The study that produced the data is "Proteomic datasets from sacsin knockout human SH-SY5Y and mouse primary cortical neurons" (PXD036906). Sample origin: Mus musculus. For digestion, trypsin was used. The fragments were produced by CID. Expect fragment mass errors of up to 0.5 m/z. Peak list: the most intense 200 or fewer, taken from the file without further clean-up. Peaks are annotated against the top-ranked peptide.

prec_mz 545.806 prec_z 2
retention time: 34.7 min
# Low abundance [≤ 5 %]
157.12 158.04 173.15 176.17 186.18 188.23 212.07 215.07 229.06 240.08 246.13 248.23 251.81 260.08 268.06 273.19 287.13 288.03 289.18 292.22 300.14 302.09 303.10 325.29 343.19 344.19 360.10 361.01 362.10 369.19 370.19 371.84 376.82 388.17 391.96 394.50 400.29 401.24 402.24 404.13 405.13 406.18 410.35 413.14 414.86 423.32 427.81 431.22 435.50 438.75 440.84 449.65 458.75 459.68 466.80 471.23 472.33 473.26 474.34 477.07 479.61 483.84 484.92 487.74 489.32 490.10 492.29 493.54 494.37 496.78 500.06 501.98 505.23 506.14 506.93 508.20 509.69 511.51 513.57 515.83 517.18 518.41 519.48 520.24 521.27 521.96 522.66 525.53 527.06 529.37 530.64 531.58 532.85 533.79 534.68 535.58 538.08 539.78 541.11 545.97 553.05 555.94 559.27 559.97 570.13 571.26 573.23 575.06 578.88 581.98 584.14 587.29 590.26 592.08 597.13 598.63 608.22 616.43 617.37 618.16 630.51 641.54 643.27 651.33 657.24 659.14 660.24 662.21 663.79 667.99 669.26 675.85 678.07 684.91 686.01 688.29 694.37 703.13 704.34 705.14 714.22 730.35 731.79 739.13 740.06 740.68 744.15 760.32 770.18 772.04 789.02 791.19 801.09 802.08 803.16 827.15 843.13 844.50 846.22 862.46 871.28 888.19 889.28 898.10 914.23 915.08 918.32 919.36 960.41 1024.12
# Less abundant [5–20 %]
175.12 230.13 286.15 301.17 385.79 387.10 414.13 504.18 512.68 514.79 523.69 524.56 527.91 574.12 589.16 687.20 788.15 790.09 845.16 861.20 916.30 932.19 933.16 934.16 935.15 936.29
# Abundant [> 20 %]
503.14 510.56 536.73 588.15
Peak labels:
mz,ion
301.17,b1
404.13,y4
503.14,b3
504.18,b3+i
517.18,y5
536.73,p-H2O^2
574.12,b4
575.06,b4+i
588.15,y6
589.16,y6+i
687.20,b5
688.29,b5+i
703.13,y7
770.18,b6-H2O
788.15,b6
789.02,b6+i
790.09,y8
791.19,y8+i
845.16,b7
846.22,b7+i
916.30,b8
Suggested sequence: [TMT6plex]-ASDALTGAR (99%)
PTMs: a TMT 6/10/11-plex tag on the N-terminus | Formula: C42[13C]4H80N13[15N]O16 | Share of listed intensity explained: 46% | Cleavages seen: 8 of 8 | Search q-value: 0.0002 | Organism: Mus musculus | Precursor neutral mass: 1089.597 Da | Order not shown by the fragments: none